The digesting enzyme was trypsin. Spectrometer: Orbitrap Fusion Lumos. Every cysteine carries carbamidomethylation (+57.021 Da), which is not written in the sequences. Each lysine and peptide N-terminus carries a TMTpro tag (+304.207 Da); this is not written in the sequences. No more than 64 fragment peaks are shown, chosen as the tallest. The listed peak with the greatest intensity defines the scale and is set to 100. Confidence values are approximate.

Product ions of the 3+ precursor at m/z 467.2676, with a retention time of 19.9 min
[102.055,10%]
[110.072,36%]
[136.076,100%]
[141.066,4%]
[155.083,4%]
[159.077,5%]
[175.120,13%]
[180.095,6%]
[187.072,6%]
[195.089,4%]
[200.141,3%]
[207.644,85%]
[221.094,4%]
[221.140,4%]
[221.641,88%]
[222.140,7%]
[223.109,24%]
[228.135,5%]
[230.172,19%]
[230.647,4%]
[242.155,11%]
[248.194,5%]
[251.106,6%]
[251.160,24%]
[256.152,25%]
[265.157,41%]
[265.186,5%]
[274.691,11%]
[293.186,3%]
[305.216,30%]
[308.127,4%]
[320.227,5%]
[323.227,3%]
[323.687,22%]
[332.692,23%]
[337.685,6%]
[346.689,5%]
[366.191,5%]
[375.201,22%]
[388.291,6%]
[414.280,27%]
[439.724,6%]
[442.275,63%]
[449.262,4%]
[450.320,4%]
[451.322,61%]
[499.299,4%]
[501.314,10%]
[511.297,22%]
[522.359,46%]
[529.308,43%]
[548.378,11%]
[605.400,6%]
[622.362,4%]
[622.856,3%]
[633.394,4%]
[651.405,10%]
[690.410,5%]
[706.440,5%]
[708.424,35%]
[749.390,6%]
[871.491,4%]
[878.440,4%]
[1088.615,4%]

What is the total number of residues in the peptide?
Length: 7 residues.

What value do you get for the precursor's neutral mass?
In daltons, 1398.781, from (m/z − 1.00728) × 3.

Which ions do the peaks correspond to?
| m/z | ion |
|---|---|
| 451.322 | y1 |
| 522.359 | y2 |
| 651.405 | y3 |
| 708.424 | y4 |
| 871.491 | y5 |
| 442.275 | b1 |
| 221.641 | b1^2+ |
| 529.308 | b2 |
| 265.157 | b2^2+ |
| 346.689 | b3^2+ |
| 749.390 | b4 |
| 375.201 | b4^2+ |
| 878.440 | b5 |
| 439.724 | b5^2+ |
| 633.394 | y3-H2O |
| 690.410 | y4-H2O |
| 511.297 | b2-H2O |
| 256.152 | b2-H2O^2+ |
| 337.685 | b3-H2O^2+ |
| 366.191 | b4-H2O^2+ |
| 414.280 | a1 |
| 501.314 | a2 |
| 159.077 | int GE-CO |
| 187.072 | int GE |
| 221.094 | int YG |
| 223.109 | int SY-CO |
| 251.106 | int SY |
| 308.127 | int SYG |
| 102.055 | immonium E |
| 110.072 | immonium H |
| 136.076 | immonium Y |
| 305.216 | whole tag |
| 222.140 | b1^2+ isotope |

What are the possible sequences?
HSYGEAK (confidence 99%)

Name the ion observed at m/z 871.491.
The ion y5 accounts for m/z 871.491: the last 5 residues (YGEAK), charge 1+.